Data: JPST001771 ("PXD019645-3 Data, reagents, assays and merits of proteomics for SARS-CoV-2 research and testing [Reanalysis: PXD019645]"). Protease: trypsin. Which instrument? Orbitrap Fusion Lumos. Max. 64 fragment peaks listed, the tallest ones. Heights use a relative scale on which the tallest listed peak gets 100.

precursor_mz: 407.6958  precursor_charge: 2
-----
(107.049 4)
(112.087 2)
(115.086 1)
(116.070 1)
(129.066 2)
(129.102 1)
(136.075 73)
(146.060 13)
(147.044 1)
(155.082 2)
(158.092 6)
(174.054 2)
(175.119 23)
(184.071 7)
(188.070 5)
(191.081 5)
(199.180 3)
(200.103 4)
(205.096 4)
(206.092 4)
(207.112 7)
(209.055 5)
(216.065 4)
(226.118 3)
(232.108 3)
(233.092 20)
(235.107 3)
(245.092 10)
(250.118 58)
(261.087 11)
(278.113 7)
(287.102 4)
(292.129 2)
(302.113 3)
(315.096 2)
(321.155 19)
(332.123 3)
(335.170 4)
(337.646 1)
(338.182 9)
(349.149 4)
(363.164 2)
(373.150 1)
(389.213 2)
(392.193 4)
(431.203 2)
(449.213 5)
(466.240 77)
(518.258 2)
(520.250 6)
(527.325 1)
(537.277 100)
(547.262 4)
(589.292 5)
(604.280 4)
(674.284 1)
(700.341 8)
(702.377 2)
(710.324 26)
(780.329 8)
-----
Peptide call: NYAGAYR (almost certain)
Intensity explained: 72%; Cleavages seen: 5 of 6; Measured neutral mass: 813.377 Da; Order taken from the database: G4-A5
Fragment matches:
112.09 → imm(R-NH3)
129.07 → internal AG
136.08 → imm(Y)
158.09 → y1-NH3
175.12 → y1
200.10 → internal AGA
207.11 → internal YA-CO
235.11 → internal YA
250.12 → a2
261.09 → b2-NH3
278.11 → b2
292.13 → internal YAG
321.16 → a3
332.12 → b3-NH3
338.18 → y2
349.15 → b3
363.16 → internal YAGA
392.19 → y3-NH3
449.21 → y4-NH3
466.24 → y4
520.25 → y5-NH3
537.28 → y5
700.34 → y6